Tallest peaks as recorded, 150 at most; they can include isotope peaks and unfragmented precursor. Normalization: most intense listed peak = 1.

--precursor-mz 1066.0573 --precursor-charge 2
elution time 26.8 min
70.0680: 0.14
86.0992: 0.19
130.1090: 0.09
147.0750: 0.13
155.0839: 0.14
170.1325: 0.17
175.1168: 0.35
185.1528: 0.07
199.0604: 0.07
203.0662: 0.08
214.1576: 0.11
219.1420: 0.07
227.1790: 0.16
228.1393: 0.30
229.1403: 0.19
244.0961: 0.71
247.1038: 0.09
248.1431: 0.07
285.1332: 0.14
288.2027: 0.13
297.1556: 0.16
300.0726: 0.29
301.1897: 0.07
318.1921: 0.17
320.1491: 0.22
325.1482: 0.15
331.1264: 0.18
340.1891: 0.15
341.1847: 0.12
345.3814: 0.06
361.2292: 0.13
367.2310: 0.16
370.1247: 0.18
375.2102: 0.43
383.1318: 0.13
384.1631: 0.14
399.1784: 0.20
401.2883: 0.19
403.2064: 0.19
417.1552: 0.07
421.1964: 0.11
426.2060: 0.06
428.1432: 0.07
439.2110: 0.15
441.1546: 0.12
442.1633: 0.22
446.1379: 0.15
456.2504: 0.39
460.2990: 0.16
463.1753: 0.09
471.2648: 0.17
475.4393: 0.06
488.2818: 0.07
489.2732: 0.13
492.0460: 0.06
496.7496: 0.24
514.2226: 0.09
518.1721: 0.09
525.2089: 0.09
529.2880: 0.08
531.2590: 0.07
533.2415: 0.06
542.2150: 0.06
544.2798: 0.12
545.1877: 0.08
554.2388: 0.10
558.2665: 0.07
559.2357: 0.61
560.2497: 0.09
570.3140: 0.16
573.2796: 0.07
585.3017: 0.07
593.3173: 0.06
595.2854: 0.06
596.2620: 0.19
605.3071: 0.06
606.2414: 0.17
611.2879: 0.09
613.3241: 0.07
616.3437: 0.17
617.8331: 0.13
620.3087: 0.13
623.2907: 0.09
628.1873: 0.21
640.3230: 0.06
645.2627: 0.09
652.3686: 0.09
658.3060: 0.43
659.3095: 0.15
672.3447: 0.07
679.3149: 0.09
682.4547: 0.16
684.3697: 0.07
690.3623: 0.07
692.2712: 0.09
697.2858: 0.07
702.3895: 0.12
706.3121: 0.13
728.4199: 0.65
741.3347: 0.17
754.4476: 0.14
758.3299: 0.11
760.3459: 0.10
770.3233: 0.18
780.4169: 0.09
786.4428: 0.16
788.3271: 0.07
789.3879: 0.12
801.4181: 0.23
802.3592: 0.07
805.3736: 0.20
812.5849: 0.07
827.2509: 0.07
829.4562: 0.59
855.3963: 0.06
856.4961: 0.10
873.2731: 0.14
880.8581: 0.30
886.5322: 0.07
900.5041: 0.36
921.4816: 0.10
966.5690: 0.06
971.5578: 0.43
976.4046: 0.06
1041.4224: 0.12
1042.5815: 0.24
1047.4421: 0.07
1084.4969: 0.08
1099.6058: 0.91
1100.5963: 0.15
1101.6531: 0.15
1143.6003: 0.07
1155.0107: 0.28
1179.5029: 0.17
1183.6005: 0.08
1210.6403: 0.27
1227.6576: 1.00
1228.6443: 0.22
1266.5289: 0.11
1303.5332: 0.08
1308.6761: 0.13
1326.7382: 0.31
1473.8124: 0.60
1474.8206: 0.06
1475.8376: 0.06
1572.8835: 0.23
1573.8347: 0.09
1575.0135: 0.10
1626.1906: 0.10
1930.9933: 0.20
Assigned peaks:
| m/z | ion |
|---|---|
| 1227.6576 | y12 |
| 1099.6058 | y11 |
| 244.0961 | int DQ |
| 728.4199 | y6 |
| 559.2357 | b5 |
| 1473.8124 | y14 |
| 829.4562 | y7 |
| 971.5578 | y9 |
| 658.3060 | b6 |
| 456.2504 | int DQLV |
| 900.5041 | y8 |
| 175.1168 | y1 |
| 1326.7382 | y13 |
| 300.0726 | b3-H2O |
| 1210.6403 | y12-NH3 |
| 1042.5815 | y10 |
| 1572.8835 | y15 |
| 1228.6443 | y12 isotope |
| 805.3736 | b7 |
| 86.0992 | immonium L/I |
| 401.2883 | y3 |
| 331.1264 | int SDQ |
| 227.1790 | int LL |
| 446.1379 | b4 |
| 659.3095 | b6 isotope |
| 1100.5963 | y11 isotope |
| 70.0680 | immonium P |
| 288.2027 | y2 |
| 1308.6761 | y13-H2O |
| 341.1847 | int AATP |
| 203.0662 | b2 |
| 428.1432 | b4-H2O |
| 488.2818 | int QLVF |
| 788.3271 | b7-NH3 |
| 542.2150 | b5-NH3 |
| 1474.8206 | y14 isotope |
| 1475.8376 | y14 2nd isotope |
Leading candidate: DSDQLVFVQGAAATPTELLR (near certain)
Formula: C93H151N25O32
Theoretical neutral mass: 2130.0957 Da
Precursor mass error: +2.0 ppm
Explained intensity: 44%
Precursor neutral mass: 2130.100 Da

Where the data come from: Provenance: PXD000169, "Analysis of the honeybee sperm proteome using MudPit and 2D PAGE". The sample under study is from Apis mellifera. Sample conditions: material: sperm; time: adult male, 2-3 weeks after emergence; method: MudPIT, strong cation exchange then C18, Agilent QTOF. The protease used was trypsin.